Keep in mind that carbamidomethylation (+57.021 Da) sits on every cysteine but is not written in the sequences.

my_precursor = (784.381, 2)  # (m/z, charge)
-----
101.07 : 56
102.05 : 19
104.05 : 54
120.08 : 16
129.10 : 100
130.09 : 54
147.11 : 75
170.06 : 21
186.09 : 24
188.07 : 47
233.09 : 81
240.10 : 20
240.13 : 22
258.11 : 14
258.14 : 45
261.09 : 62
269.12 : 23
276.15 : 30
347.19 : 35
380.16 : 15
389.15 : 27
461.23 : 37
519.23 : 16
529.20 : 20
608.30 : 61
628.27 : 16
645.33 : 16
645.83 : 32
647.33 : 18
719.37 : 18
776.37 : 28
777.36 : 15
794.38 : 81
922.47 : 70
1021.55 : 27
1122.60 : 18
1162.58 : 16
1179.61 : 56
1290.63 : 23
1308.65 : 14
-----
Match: MEQGTVKWFNAEK
P(correct): 99%
Lower-ranked matches: none found
Calculated mass: 1566.7501 Da; Bond coverage: 11 of 12; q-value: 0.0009; Protein: Cold shock protein CspC (cspC, P39158); Protein's organism: Bacillus subtilis; Residues the ladder does not order: M1-E2
Marked peaks: 101.07: immonium Q; 102.05: immonium E; 104.05: immonium M; 120.08: immonium F; 129.10: y1-H2O; 130.09: y1-NH3; 147.11: y1; 186.09: internal QG; 233.09: a2; 240.10: internal EQ-H2O; 258.11: internal EQ; 258.14: y2-H2O; 261.09: b2; 276.15: y2; 347.19: y3; 389.15: b3; 461.23: y4; 519.23: internal WFNA; 529.20: b5-H2O; 608.30: y5; 628.27: b6-H2O; 645.33: y11-H2O(2+); 645.83: y11-NH3(2+); 776.37: y6-H2O; 794.38: y6; 922.47: y7; 1021.55: y8; 1122.60: y9; 1162.58: y10-NH3; 1179.61: y10; 1290.63: y11-NH3

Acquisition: Source species: Bacillus subtilis subsp. subtilis str. 168. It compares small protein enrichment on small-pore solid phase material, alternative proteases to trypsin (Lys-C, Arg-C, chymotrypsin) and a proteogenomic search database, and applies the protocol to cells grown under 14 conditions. The sample: strain: 168 trp+; material: cells (intracellular proteins); extract: Lys-C digest; method: Q Exactive, HCD. Protease for the digest: trypsin. Spectra were acquired by HCD fragmentation.